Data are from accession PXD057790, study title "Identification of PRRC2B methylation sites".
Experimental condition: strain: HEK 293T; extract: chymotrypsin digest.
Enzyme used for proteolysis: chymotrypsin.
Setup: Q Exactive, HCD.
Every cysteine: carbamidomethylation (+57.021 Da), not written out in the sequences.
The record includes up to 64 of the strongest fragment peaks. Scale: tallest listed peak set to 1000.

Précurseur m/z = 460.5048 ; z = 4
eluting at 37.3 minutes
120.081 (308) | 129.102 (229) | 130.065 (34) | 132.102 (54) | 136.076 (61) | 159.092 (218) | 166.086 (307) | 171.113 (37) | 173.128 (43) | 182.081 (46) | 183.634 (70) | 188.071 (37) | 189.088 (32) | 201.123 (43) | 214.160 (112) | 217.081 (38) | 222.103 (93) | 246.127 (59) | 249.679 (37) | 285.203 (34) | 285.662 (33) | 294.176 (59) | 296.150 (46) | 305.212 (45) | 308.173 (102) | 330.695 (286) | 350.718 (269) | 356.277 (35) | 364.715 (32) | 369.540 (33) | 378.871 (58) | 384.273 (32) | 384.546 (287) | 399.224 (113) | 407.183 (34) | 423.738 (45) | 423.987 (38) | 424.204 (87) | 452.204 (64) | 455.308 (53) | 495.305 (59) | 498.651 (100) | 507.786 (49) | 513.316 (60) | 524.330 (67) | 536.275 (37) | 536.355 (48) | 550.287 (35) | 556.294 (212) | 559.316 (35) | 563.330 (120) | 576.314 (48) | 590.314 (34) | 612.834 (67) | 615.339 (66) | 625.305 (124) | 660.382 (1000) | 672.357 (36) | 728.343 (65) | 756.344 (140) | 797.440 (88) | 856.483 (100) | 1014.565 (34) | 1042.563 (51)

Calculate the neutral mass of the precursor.
With 1.00728 as the proton mass, (m/z − 1.00728) × 4 = 1837.990 Da.

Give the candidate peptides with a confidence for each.
* RKVACIGAWHPARVAF	high

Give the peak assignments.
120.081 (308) [imm F] | 129.102 (229) [?] | 130.065 (34) [?] | 132.102 (54) [?] | 136.076 (61) [?] | 159.092 (218) [imm W] | 166.086 (307) [y1] | 171.113 (37) [VA internal] | 173.128 (43) [?] | 182.081 (46) [?] | 183.634 (70) [b3-H2O²⁺] | 188.071 (37) [?] | 189.088 (32) [?] | 201.123 (43) [?] | 214.160 (112) [?] | 217.081 (38) [?] | 222.103 (93) [?] | 246.127 (59) [?] | 249.679 (37) [?] | 285.203 (34) [b2] | 285.662 (33) [?] | 294.176 (59) [?] | 296.150 (46) [?] | 305.212 (45) [?] | 308.173 (102) [b5²⁺] | 330.695 (286) [y6²⁺] | 350.718 (269) [?] | 356.277 (35) [a3] | 364.715 (32) [b6²⁺] | 369.540 (33) [?] | 378.871 (58) [?] | 384.273 (32) [b3] | 384.546 (287) [?] | 399.224 (113) [y7²⁺] | 407.183 (34) [?] | 423.738 (45) [?] | 423.987 (38) [?] | 424.204 (87) [?] | 452.204 (64) [GAWH internal] | 455.308 (53) [b4] | 495.305 (59) [PARVA internal] | 498.651 (100) [?] | 507.786 (49) [?] | 513.316 (60) [?] | 524.330 (67) [?] | 536.275 (37) [?] | 536.355 (48) [?] | 550.287 (35) [?] | 556.294 (212) [y10²⁺] | 559.316 (35) [?] | 563.330 (120) [y5] | 576.314 (48) [?] | 590.314 (34) [b10²⁺] | 612.834 (67) [y11²⁺] | 615.339 (66) [b5] | 625.305 (124) [?] | 660.382 (1000) [y6] | 672.357 (36) [?] | 728.343 (65) [?] | 756.344 (140) [?] | 797.440 (88) [y7] | 856.483 (100) [b8] | 1014.565 (34) [a9] | 1042.563 (51) [b9]

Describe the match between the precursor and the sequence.
The error is +0.8 ppm relative to the theoretical m/z of 460.5044.

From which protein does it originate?
Large ribosomal subunit protein uL3 (RPL3, P39023), residues 249 to 264.

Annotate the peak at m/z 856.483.
At m/z 856.483 the ion is b8, which denotes the first 8 residues (RKVACIGA), charge 1+.